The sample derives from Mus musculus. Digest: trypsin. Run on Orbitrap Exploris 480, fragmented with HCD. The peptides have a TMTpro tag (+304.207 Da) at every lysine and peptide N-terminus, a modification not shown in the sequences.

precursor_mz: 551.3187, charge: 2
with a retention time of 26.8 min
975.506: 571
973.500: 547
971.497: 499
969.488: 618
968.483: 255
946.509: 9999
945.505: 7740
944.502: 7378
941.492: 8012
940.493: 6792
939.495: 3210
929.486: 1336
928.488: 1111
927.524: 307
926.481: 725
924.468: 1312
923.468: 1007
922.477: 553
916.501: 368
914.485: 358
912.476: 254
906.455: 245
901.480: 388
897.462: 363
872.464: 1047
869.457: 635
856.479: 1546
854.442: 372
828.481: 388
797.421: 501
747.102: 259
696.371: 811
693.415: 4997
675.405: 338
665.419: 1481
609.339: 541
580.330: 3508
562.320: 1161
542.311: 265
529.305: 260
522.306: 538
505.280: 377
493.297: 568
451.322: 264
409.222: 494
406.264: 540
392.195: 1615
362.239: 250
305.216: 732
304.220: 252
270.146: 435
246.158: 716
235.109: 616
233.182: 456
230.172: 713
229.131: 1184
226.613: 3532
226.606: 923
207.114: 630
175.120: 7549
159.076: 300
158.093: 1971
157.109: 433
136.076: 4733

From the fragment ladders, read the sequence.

Taking the precursor at m/z 551.3187 with its charge of 2+, we get a neutral mass of 1100.623 Da.

In the y series, reading runs from the C-terminus and begins at water plus a proton (19.018):
y1 175.120: +156.102 = R
y2 246.158: +71.038 = A
y3 409.222: +163.064 = Y
y4 522.306: +113.084 = L/I
y5 609.339: +87.033 = S
y6 696.371: +87.032 = S
End of the y ladder to MH+: 405.26 = T with the terminal +304.21

The b-ion series, read from the N-terminus, with a start of 1.007 (one proton):
b1 406.264: +405.257 = T with the terminal +304.21
b2 493.297: +87.033 = S
b3 580.330: +87.033 = S
b4 693.415: +113.085 = L/I
b5 856.479: +163.064 = Y
b6 927.524: +71.045 = A
The last b ion falls 156.10 short of MH+ minus water, which corresponds to R

Matched peptide: TSSIYAR. Calculated mass: 1100.615 Da. The ladders do not distinguish L from I.

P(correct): 0.99
Marked peaks:
immonium Y	136.08
y1-H2O	157.11
y1-NH3	158.09
y1	175.12
y2-NH3	229.13
y2	246.16
cleaved tag	305.22
y3-NH3	392.20
b1	406.26
y3	409.22
b2	493.30
y4-NH3	505.28
y4	522.31
precursor-H2O^2+	542.31
b3-H2O	562.32
b3	580.33
y5	609.34
a4	665.42
b4-H2O	675.41
b4	693.42
y6	696.37
a5	828.48
b5	856.48
b6	927.52